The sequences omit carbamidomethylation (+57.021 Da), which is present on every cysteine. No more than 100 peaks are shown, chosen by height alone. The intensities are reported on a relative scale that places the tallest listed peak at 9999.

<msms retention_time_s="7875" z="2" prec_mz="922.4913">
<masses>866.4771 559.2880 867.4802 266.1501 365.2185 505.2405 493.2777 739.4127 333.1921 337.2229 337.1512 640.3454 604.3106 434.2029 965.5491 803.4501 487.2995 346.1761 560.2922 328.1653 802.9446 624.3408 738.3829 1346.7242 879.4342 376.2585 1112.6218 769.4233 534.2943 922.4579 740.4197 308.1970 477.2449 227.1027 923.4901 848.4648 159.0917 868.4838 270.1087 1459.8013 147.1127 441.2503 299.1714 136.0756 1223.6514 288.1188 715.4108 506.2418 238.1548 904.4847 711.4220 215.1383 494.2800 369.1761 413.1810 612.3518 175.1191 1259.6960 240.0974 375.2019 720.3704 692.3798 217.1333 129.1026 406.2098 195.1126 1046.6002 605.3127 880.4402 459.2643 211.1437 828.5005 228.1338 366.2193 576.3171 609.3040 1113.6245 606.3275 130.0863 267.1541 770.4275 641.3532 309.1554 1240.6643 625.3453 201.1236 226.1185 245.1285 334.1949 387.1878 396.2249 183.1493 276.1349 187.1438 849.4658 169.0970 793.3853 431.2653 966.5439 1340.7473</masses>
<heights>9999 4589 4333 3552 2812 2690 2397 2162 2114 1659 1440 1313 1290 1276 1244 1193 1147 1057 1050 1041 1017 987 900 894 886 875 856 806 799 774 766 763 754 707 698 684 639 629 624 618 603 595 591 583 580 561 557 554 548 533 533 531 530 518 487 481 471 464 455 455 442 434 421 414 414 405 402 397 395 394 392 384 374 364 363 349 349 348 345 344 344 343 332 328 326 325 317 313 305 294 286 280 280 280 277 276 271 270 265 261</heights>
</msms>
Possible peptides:
#1 [Gln->pyro-Glu]-QQPPAVQFVPPLPEWK, probability 99%
Modified residues: cyclisation to pyroglutamate on the N-terminus | Molecular formula: C90H130N20O22 | Calculated mass: 1842.9669 Da | Mass error: +0.6 ppm | Bond coverage: 12 of 15 | Protein: Lysine-specific histone demethylase 1A (Kdm1a, Q6ZQ88) | Protein positions: 633-648 | Protein's organism: Mus musculus
Ion assignments:
147.1127 → y1
333.1921 → y2
559.2880 → y4
769.4233 → y6
866.4771 → y7
965.5491 → y8
1112.6218 → y9
1240.6643 → y10
802.9446 → y14(2+)
240.0974 → b2
337.1512 → b3
434.2029 → b4
505.2405 → b5
604.3106 → b6
879.4342 → b8
129.1026 → y1-H2O
130.0863 → y1-NH3
848.4648 → y7-H2O
1223.6514 → y10-NH3
309.1554 → a3
406.2098 → a4
477.2449 → a5
576.3171 → a6
169.0970 → internal PA
183.1493 → internal PL-CO
195.1126 → internal PP
211.1437 → internal PL
226.1185 → internal QP
227.1027 → internal PE
228.1338 → internal VQ
266.1501 → internal PPA
276.1349 → internal QF
299.1714 → internal AVQ
308.1970 → internal PPL
365.2185 → internal PPAV
375.2019 → internal VQF
396.2249 → internal PAVQ
413.1810 → internal PEW
441.2503 → internal FVPP
493.2777 → internal PPAVQ
534.2943 → internal PPLPE
640.3454 → internal PPAVQF
720.3704 → internal PPLPEW
159.0917 → W immonium
267.1541 → internal PPA iso1
334.1949 → y2 iso1
366.2193 → internal PPAV iso1
494.2800 → internal PPAVQ iso1
506.2418 → b5 iso1
560.2922 → y4 iso1
605.3127 → b6 iso1
641.3532 → internal PPAVQF iso1
770.4275 → y6 iso1
803.4501 → y14(2+) iso1
849.4658 → y7-H2O iso1
867.4802 → y7 iso1
868.4838 → y7 iso2
880.4402 → b8 iso1
966.5439 → y8 iso1
1113.6245 → y9 iso1

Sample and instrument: This one is from Mus musculus. The sample: genotype: wild type. Digestion was done with trypsin. MS2 fragmentation method: HCD.